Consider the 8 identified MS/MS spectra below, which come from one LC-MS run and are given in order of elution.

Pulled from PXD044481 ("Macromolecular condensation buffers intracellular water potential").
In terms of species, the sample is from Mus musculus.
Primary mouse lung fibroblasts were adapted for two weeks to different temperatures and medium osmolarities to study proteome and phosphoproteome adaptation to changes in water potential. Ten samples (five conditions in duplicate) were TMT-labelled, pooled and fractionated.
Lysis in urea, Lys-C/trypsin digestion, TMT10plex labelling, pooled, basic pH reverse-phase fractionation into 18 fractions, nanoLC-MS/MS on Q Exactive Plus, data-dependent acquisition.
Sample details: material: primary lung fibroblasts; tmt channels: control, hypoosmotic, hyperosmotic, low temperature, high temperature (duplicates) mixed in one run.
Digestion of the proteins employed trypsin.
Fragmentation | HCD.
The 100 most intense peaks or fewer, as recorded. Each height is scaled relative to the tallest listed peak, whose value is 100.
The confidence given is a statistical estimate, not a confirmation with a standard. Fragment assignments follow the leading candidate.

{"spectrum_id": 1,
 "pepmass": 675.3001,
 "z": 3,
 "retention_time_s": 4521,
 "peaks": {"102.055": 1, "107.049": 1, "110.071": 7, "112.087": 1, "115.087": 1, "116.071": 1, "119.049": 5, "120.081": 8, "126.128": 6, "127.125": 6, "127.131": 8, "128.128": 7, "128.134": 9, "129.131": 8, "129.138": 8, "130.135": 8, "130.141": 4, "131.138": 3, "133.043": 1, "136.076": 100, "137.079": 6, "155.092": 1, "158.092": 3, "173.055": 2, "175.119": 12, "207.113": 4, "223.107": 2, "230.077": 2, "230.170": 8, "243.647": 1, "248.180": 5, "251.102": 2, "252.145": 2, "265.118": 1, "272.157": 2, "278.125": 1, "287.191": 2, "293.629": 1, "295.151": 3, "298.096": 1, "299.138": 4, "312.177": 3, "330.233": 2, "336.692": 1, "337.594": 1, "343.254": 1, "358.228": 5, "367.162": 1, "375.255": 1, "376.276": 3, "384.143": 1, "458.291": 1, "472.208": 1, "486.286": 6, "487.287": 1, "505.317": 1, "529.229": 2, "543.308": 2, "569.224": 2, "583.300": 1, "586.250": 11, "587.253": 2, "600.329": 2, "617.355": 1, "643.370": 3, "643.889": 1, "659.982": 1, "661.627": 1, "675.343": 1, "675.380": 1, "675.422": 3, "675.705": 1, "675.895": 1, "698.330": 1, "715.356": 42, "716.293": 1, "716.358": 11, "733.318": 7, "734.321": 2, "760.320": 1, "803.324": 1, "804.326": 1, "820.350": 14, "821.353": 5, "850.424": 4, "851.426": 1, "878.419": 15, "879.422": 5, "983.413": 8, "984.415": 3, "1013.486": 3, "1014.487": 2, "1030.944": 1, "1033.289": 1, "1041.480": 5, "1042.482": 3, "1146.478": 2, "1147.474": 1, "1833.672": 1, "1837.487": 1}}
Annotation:
  175.12 y(1)
  312.18 y(2)
  472.21 y(3)
  529.23 y(4)
  265.12 y(4)++
  586.25 y(5)
  293.63 y(5)++
  733.32 y(6)
  367.16 y(6)++
  820.35 y(7)
  983.41 y(8)
  1146.48 y(9)
  287.19 b(1)
  358.23 b(2)
  486.29 b(3)
  543.31 b(4)
  600.33 b(5)
  715.36 b(6)
  878.42 b(7)
  1041.48 b(8)
  158.09 y(1)-NH3
  295.15 y(2)-NH3
  569.22 y(5)-NH3
  716.29 y(6)-NH3
  803.32 y(7)-NH3
  583.30 b(5)-NH3
  698.33 b(6)-NH3
  330.23 a(2)
  458.29 a(3)
  850.42 a(7)
  1013.49 a(8)
  173.06 int. GD
  223.11 int. YS-CO
  230.08 int. GGD
  251.10 int. YS
  298.10 int. C[Carbamidomethyl]H
  110.07 immonium H
  112.09 immonium R-NH3
  120.08 immonium F
  133.04 immonium C(cam)
  136.08 immonium Y
  230.17 cleaved tag
  126.13 tag reporter
  127.13 tag reporter
  127.13 tag reporter
  128.13 tag reporter
  128.13 tag reporter
  129.13 tag reporter
  129.14 tag reporter
  130.14 tag reporter
  130.14 tag reporter
  131.14 tag reporter
  137.08 immonium Y isotope
  487.29 b(3) isotope
  587.25 y(5) isotope
  716.36 b(6) isotope
  734.32 y(6) isotope
  804.33 y(7)-NH3 isotope
  821.35 y(7) isotope
  851.43 a(7) isotope
  879.42 b(7) isotope
  984.42 y(8) isotope
  1014.49 a(8) isotope
  1042.48 b(8) isotope
  1147.47 y(9) isotope
Peptide call: [TMT6plex]-GAQGGDYYYSFGGC[Carbamidomethyl]HR
Est. probability: 0.99
Not ruled out: none in contention
Explained intensity: 88%
Bond coverage: 15 of 15
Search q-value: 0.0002

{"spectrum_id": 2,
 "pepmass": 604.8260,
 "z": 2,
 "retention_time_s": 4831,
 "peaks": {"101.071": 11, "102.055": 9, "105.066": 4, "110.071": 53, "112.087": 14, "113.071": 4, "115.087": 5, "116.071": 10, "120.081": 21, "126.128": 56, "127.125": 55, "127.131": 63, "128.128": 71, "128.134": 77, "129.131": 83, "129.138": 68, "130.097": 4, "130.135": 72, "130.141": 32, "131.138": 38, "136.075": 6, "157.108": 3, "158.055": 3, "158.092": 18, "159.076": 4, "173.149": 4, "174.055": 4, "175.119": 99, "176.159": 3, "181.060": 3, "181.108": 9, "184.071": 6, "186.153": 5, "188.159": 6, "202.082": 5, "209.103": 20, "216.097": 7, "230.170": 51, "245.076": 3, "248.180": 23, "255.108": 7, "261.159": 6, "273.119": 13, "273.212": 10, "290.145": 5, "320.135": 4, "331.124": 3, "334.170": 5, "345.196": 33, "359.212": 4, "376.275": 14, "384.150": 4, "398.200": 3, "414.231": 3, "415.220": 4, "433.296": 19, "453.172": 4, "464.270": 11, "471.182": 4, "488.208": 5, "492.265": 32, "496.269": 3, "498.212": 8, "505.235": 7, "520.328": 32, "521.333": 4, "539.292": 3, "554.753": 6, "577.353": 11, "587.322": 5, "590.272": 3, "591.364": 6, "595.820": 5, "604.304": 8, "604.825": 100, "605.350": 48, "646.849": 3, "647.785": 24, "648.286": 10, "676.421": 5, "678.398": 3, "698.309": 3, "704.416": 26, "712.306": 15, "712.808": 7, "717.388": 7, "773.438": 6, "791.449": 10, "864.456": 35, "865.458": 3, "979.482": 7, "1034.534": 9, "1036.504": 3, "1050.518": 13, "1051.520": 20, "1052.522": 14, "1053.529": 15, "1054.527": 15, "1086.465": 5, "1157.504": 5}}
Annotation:
  175.12 y(1)
  290.15 y(2)
  505.24 y(4)
  717.39 y(6)
  864.46 y(7)
  345.20 b(1)
  492.27 b(2)
  704.42 b(4)
  791.45 b(5)
  1034.53 b(7)
  157.11 y(1)-H2O
  158.09 y(1)-NH3
  273.12 y(2)-NH3
  488.21 y(4)-NH3
  773.44 b(5)-H2O
  464.27 a(2)
  577.35 a(3)
  676.42 a(4)
  595.82 prec-H2O++
  604.83 prec++
  331.12 int. SQD
  101.07 immonium Q
  112.09 immonium R-NH3
  120.08 immonium F
  230.17 cleaved tag
  126.13 tag reporter
  127.13 tag reporter
  127.13 tag reporter
  128.13 tag reporter
  128.13 tag reporter
  129.13 tag reporter
  129.14 tag reporter
  130.14 tag reporter
  130.14 tag reporter
  131.14 tag reporter
  865.46 y(7) isotope
Peptide call: [TMT6plex]-DFLVSQDR
Est. probability: 0.99
Not ruled out: none in contention
Explained intensity: 67%
Bond coverage: 6 of 7
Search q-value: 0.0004

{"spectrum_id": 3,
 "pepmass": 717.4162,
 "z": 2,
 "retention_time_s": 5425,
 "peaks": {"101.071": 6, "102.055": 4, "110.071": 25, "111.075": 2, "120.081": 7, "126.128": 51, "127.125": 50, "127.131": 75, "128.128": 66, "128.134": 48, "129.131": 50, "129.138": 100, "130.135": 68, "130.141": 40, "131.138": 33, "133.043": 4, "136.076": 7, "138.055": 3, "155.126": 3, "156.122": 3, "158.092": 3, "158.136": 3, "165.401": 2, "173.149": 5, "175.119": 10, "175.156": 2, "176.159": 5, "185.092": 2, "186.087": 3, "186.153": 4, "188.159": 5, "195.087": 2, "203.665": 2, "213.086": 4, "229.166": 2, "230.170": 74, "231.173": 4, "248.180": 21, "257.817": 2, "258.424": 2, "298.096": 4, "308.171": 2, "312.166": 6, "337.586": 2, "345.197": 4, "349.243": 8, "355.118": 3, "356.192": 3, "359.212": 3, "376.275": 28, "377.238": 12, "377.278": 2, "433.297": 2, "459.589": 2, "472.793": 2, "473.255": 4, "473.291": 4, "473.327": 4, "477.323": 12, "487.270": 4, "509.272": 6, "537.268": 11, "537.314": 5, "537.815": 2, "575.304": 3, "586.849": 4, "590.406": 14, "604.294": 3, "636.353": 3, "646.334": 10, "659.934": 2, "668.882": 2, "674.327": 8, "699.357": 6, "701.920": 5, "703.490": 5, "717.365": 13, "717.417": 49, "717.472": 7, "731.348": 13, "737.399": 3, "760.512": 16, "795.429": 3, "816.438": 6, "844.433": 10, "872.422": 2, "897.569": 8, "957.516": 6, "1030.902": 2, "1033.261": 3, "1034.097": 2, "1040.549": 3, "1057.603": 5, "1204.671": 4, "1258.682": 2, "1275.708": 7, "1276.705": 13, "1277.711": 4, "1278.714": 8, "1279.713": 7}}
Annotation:
  376.28 y(1)
  477.32 y(2)
  590.41 y(3)
  703.49 y(4)
  760.51 y(5)
  897.57 y(6)
  1057.60 y(7)
  377.24 b(1)
  537.27 b(2)
  674.33 b(3)
  731.35 b(4)
  844.43 b(5)
  957.52 b(6)
  1040.55 b(7)-H2O
  349.24 a(1)
  509.27 a(2)
  646.33 a(3)
  816.44 a(5)
  717.42 prec++
  308.17 int. HGI
  355.12 int. C[Carbamidomethyl]HG
  110.07 immonium H
  120.08 immonium F
  133.04 immonium C(cam)
  230.17 cleaved tag
  126.13 tag reporter
  127.13 tag reporter
  127.13 tag reporter
  128.13 tag reporter
  128.13 tag reporter
  129.13 tag reporter
  129.14 tag reporter
  130.14 tag reporter
  130.14 tag reporter
  131.14 tag reporter
  111.08 immonium H isotope
  231.17 cleaved tag isotope
  377.28 y(1) isotope
Peptide call: [TMT6plex]-FC[Carbamidomethyl]HGILTK[TMT6plex]
Est. probability: 0.90
Not ruled out: none in contention
Explained intensity: 78%
Bond coverage: 7 of 7
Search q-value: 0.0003

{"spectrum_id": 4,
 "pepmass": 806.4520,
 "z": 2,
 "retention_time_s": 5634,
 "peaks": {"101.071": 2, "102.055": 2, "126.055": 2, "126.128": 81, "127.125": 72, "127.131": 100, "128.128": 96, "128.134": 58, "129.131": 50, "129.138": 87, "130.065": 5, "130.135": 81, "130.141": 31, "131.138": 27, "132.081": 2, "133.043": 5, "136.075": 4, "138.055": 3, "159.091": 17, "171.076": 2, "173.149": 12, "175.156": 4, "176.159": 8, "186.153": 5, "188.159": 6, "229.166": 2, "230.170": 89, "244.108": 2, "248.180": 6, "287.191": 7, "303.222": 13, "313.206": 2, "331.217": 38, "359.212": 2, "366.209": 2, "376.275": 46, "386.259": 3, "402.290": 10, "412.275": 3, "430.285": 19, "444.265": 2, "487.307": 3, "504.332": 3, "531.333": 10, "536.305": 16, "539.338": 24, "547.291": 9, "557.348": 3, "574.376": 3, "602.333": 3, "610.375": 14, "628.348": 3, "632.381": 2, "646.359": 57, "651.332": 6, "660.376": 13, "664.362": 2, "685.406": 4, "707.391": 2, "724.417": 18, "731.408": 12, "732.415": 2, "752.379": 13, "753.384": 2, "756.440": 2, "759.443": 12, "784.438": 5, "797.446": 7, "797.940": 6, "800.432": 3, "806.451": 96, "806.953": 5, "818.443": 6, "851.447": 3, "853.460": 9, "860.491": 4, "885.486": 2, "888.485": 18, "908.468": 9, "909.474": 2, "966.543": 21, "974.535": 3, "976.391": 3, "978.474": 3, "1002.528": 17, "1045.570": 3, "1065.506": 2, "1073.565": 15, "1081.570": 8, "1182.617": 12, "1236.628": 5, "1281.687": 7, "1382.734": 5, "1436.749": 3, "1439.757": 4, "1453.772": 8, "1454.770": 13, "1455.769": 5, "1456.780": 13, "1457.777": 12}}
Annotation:
  376.28 y(1)
  539.34 y(2)
  610.38 y(3)
  724.42 y(4)
  853.46 y(5)
  966.54 y(6)
  1081.57 y(7)
  1182.62 y(8)
  1281.69 y(9)
  331.22 b(1)
  430.29 b(2)
  531.33 b(3)
  646.36 b(4)
  759.44 b(5)
  888.49 b(6)
  1002.53 b(7)
  1073.57 b(8)
  1236.63 b(9)
  707.39 y(4)-NH3
  412.28 b(2)-H2O
  628.35 b(4)-H2O
  303.22 a(1)
  402.29 a(2)
  860.49 a(6)
  974.54 a(7)
  1045.57 a(8)
  797.45 prec-H2O++
  806.45 prec++
  102.06 immonium E
  136.08 immonium Y
  230.17 cleaved tag
  126.13 tag reporter
  127.13 tag reporter
  127.13 tag reporter
  128.13 tag reporter
  128.13 tag reporter
  129.13 tag reporter
  129.14 tag reporter
  130.14 tag reporter
  130.14 tag reporter
  131.14 tag reporter
  806.95 prec++ isotope
Peptide call: [TMT6plex]-TVTDLENAYK[TMT6plex]
Est. probability: 0.99
Not ruled out: none in contention
Explained intensity: 81%
Bond coverage: 9 of 9
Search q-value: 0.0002

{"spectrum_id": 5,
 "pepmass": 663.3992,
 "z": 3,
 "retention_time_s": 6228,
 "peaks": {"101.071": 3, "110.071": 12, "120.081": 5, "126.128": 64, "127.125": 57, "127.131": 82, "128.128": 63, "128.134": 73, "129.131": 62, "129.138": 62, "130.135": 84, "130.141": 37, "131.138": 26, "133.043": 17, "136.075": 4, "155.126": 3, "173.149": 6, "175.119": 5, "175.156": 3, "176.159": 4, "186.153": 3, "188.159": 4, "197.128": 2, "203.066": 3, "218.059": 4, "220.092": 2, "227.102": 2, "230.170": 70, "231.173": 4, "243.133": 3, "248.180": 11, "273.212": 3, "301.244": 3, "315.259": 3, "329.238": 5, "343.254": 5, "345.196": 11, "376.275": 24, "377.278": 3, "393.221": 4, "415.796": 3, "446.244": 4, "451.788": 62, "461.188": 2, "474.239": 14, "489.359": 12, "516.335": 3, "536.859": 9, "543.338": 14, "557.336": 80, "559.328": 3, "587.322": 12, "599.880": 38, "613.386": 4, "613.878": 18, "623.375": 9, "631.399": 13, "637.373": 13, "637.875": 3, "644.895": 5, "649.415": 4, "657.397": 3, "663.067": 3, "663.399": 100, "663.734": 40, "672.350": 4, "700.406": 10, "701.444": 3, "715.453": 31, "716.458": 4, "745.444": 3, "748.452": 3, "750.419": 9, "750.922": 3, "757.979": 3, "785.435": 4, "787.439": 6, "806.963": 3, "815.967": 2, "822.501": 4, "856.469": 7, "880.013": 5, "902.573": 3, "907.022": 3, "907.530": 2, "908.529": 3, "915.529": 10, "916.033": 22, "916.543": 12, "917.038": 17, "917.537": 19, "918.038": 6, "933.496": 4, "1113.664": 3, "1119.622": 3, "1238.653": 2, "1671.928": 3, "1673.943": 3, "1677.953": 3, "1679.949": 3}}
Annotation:
  376.28 y(1)
  489.36 y(2)
  715.45 y(4)
  536.86 y(5)++
  644.90 y(7)++
  701.44 y(8)++
  757.98 y(9)++
  822.50 y(10)++
  345.20 b(1)
  474.24 b(2)
  587.32 b(3)
  700.41 b(4)
  787.44 b(5)
  637.37 b(7)++
  750.42 b(9)++
  806.96 b(10)++
  446.24 a(2)
  559.33 a(3)
  657.40 prec-H2O+++
  663.40 prec+++
  230.17 cleaved tag
  126.13 tag reporter
  127.13 tag reporter
  127.13 tag reporter
  128.13 tag reporter
  128.13 tag reporter
  129.13 tag reporter
  129.14 tag reporter
  130.14 tag reporter
  130.14 tag reporter
  131.14 tag reporter
  231.17 cleaved tag isotope
  377.28 y(1) isotope
  637.88 b(7)++ isotope
  663.73 prec+++ isotope
  716.46 y(4) isotope
  750.92 b(9)++ isotope
Peptide call: [TMT6plex]-DELLSEK[TMT6plex]PEIK[TMT6plex]
Est. probability: 0.99
Not ruled out: none in contention
Explained intensity: 66%
Bond coverage: 9 of 10
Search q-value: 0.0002

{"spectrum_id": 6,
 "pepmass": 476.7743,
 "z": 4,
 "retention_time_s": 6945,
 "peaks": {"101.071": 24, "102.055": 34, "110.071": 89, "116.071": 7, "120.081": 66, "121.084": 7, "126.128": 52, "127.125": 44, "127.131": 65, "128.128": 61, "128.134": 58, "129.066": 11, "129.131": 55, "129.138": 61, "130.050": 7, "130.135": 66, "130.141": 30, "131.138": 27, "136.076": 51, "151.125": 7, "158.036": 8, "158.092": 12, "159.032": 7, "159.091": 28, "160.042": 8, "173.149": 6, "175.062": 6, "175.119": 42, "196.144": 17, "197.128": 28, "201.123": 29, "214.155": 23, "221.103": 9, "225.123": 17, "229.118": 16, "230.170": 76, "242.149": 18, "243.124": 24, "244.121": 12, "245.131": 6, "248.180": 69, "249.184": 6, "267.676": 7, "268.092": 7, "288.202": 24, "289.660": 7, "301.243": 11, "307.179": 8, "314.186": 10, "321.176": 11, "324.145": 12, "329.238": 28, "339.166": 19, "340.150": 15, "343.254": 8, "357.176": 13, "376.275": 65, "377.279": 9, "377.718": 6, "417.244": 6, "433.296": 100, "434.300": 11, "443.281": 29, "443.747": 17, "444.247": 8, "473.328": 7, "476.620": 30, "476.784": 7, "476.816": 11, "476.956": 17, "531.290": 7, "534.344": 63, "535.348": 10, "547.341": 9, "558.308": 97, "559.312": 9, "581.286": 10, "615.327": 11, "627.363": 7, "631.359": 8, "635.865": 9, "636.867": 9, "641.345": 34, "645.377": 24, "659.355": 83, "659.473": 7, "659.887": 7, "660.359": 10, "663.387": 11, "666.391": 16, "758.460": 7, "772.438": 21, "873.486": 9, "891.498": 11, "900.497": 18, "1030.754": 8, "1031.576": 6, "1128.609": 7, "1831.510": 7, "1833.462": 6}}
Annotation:
  376.28 y(1)
  433.30 y(2)
  534.34 y(3)
  267.68 y(3)++
  663.39 y(4)
  891.50 y(6)
  329.24 b(1)
  443.28 b(2)
  558.31 b(3)
  659.36 b(4)
  772.44 b(5)
  900.50 b(6)
  1128.61 b(8)
  645.38 y(4)-H2O
  758.46 y(5)-H2O
  873.49 y(6)-H2O
  641.35 b(4)-H2O
  301.24 a(1)
  631.36 a(4)
  357.18 int. QID
  101.07 immonium Q
  102.06 immonium E
  230.17 cleaved tag
  126.13 tag reporter
  127.13 tag reporter
  127.13 tag reporter
  128.13 tag reporter
  128.13 tag reporter
  129.13 tag reporter
  129.14 tag reporter
  130.14 tag reporter
  130.14 tag reporter
  131.14 tag reporter
  377.28 y(1) isotope
  434.30 y(2) isotope
  535.35 y(3) isotope
  559.31 b(3) isotope
  660.36 b(4) isotope
Peptide call: [TMT6plex]-VNDTIQIDLETGK[TMT6plex]
Est. probability: 0.99
Not ruled out: none in contention
Explained intensity: 58%
Bond coverage: 12 of 12
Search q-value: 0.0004

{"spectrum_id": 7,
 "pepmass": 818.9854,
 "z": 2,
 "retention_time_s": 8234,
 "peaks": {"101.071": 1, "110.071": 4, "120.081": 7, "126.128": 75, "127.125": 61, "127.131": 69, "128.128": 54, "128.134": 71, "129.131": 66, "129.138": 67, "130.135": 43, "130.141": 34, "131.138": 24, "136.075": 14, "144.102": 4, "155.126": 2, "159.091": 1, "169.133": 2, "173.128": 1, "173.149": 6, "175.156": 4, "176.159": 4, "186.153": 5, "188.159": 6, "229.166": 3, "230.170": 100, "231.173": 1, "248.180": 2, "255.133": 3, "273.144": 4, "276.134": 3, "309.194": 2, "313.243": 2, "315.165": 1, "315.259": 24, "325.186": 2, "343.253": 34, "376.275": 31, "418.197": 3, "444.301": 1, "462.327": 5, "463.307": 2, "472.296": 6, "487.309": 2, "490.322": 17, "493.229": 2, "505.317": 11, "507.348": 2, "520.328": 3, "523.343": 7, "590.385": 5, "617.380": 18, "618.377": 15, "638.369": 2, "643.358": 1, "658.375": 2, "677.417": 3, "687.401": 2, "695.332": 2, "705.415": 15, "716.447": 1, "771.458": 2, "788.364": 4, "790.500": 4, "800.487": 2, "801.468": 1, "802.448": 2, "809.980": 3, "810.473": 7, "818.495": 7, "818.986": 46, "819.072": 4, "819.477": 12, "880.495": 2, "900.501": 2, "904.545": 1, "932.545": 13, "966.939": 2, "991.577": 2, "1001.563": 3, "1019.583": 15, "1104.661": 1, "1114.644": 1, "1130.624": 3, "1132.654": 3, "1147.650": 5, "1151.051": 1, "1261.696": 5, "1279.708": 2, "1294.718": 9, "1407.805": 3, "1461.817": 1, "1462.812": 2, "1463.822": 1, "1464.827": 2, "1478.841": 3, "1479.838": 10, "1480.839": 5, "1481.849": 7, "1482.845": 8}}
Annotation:
  376.28 y(1)
  505.32 y(2)
  1147.65 y(8)
  1294.72 y(9)
  343.25 b(1)
  490.32 b(2)
  705.42 b(4)
  932.55 b(6)
  1132.65 b(8)
  1261.70 b(9)
  487.31 y(2)-H2O
  802.45 y(5)-NH3
  1130.62 y(8)-NH3
  687.40 b(4)-H2O
  800.49 b(5)-H2O
  801.47 b(5)-NH3
  1001.56 b(7)-H2O
  1114.64 b(8)-H2O
  315.26 a(1)
  462.33 a(2)
  590.39 a(3)
  677.42 a(4)
  904.55 a(6)
  1104.66 a(8)
  809.98 prec-H2O++
  810.47 prec-NH3++
  818.99 prec++
  276.13 int. FQ
  315.17 int. SLN
  101.07 immonium Q
  120.08 immonium F
  230.17 cleaved tag
  126.13 tag reporter
  127.13 tag reporter
  127.13 tag reporter
  128.13 tag reporter
  128.13 tag reporter
  129.13 tag reporter
  129.14 tag reporter
  130.14 tag reporter
  130.14 tag reporter
  131.14 tag reporter
  231.17 cleaved tag isotope
Peptide call: [TMT6plex]-LFQSLNSLEK[TMT6plex]
Est. probability: 0.99
Not ruled out: none in contention
Explained intensity: 79%
Bond coverage: 6 of 9
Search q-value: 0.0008

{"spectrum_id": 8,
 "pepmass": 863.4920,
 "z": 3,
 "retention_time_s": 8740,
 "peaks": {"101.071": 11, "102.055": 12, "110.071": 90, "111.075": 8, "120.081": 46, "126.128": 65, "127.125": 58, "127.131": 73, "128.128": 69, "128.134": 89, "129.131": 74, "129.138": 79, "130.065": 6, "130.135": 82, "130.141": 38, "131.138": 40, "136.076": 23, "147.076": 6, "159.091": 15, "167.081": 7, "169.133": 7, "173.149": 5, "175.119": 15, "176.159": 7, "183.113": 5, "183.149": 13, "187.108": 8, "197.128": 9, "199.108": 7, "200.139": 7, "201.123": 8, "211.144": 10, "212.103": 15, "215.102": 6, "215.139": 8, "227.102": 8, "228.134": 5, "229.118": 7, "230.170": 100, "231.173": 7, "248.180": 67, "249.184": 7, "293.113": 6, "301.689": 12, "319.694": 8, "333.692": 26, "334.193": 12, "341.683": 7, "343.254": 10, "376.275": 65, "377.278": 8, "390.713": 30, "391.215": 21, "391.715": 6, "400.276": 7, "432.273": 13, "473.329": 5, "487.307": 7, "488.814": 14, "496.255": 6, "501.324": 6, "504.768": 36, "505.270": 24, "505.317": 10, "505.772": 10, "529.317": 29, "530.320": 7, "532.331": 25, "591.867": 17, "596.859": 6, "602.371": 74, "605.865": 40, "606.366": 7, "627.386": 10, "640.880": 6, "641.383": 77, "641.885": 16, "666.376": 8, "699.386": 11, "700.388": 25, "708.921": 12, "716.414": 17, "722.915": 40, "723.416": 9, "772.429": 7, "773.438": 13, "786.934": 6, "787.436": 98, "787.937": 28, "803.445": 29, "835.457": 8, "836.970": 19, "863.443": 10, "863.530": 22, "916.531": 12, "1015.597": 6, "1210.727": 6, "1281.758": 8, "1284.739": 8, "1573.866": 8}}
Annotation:
  376.28 y(1)
  505.32 y(2)
  602.37 y(3)
  301.69 y(3)++
  716.41 y(4)
  803.45 y(5)
  916.53 y(6)
  1015.60 y(7)
  432.27 b(3)++
  488.81 b(4)++
  532.33 b(5)++
  1210.73 b(6)
  605.87 b(6)++
  1281.76 b(7)
  641.38 b(7)++
  722.92 b(8)++
  1573.87 b(9)
  787.44 b(9)++
  836.97 b(10)++
  487.31 y(2)-H2O
  699.39 y(4)-NH3
  596.86 b(6)-H2O++
  183.11 int. IS-H2O
  199.11 int. PE-CO
  201.12 int. IS
  212.10 int. NP
  227.10 int. PE
  229.12 int. EV
  293.11 int. YE
  102.06 immonium E
  120.08 immonium F
  136.08 immonium Y
  230.17 cleaved tag
  126.13 tag reporter
  127.13 tag reporter
  127.13 tag reporter
  128.13 tag reporter
  128.13 tag reporter
  129.13 tag reporter
  129.14 tag reporter
  130.14 tag reporter
  130.14 tag reporter
  131.14 tag reporter
  231.17 cleaved tag isotope
  377.28 y(1) isotope
  606.37 b(6)++ isotope
  641.89 b(7)++ isotope
  723.42 b(8)++ isotope
  787.94 b(9)++ isotope
Peptide call: [TMT6plex]-FK[TMT6plex]EISFAYEVLSNPEK[TMT6plex]
Est. probability: 0.99
Not ruled out: none in contention
Explained intensity: 69%
Bond coverage: 13 of 15
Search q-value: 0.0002